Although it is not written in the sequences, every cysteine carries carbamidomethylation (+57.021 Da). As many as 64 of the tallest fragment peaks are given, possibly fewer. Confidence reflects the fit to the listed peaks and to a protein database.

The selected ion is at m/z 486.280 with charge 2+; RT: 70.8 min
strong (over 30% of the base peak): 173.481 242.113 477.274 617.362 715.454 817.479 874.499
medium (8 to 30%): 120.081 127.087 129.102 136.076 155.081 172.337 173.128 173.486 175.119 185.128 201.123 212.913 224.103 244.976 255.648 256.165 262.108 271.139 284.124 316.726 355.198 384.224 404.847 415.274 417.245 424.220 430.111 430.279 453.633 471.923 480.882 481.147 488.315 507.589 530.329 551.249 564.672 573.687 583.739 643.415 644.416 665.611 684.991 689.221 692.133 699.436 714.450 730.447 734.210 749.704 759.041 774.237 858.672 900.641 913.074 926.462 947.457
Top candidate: PGSLSLLER (0.70) / PGSSLIELR (0.30)
Different peptides fit this precursor.
Assigned peaks for the first candidate: 874.499 = y8 | 617.362 = y5 | 817.479 = y7 | 477.274 = parent-18^2 | 242.113 = b3 | 175.119 = y1 | 730.447 = y6 | 155.081 = b2 | 530.329 = y4 | 127.087 = a2 | 201.123 = int SL | 424.220 = b5-18 | 355.198 = b4 | 417.245 = y3 | 173.128 = int SL-28 | 224.103 = b3-18

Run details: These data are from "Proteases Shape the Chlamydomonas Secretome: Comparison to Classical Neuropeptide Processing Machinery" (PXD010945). Species of origin: Chlamydomonas reinhardtii. Recorded for this sample: material: soluble secretome of mating gametes; extract: SDS-PAGE gel slice, tryptic digest. The sample was digested using trypsin. Acquired on Orbitrap Fusion with HCD.